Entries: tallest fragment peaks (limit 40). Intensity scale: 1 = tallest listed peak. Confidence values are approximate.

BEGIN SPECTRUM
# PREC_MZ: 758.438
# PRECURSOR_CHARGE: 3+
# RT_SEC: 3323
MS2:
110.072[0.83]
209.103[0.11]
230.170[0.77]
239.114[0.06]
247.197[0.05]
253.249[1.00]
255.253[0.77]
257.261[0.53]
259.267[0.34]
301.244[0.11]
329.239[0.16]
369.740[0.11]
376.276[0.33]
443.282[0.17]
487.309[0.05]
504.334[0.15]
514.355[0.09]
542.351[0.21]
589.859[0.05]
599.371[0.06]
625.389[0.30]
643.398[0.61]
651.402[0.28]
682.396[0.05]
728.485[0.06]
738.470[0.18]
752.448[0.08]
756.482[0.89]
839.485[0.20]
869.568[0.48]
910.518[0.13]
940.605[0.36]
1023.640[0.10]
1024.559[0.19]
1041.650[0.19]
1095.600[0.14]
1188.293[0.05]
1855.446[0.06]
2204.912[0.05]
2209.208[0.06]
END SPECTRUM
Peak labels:
mz,ion
376.276,y1+ +K(tmt)
504.334,y2+ +Q
651.402,y3+ +F
752.448,y4+ +T
839.485,y5+ +S
910.518,y6+ +A
1024.559,y7+ +N
1095.600,y8+ +A
329.239,b1+ +(tmt)-V
443.282,b2+ +N
542.351,b3+ +V
643.398,b4+ +T
756.482,b5+ +I
869.568,b6+ +I
940.605,b7+ +A
1041.650,b8+ +T
589.859,b9++ +H
682.396,b11++ +AN
487.309,y2-NH3+
738.470,b5-H2O+
1023.640,b8-H2O+
301.244,a1+
514.355,a3+
728.485,a5+
209.103,int HA
239.114,int TH
110.072,imm. H
230.170,tag ion
Top hit: (tmt)-VNVTIIATHANASTFQK(tmt)
Conf.: 99%
Mods: a TMT 6/10/11-plex tag on the N-terminus and a TMT 6/10/11-plex tag on K17
Theoretical neutral mass: 2272.2945 Da
Matched intensity: 68%
Bonds covered: 16 of 16
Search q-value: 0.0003
Source protein: Soyasapogenol B glucuronide galactosyltransferase (KIW84_034061, A0A9D4Y1Q5)
Measured neutral mass: 2272.292 Da
Order taken from the database: none

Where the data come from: Species sampled: Lathyrus oleraceus subsp. oleraceus. Recorded for this sample: material: seed protein isolate. Digestion was done with trypsin. Spectra from Q Exactive.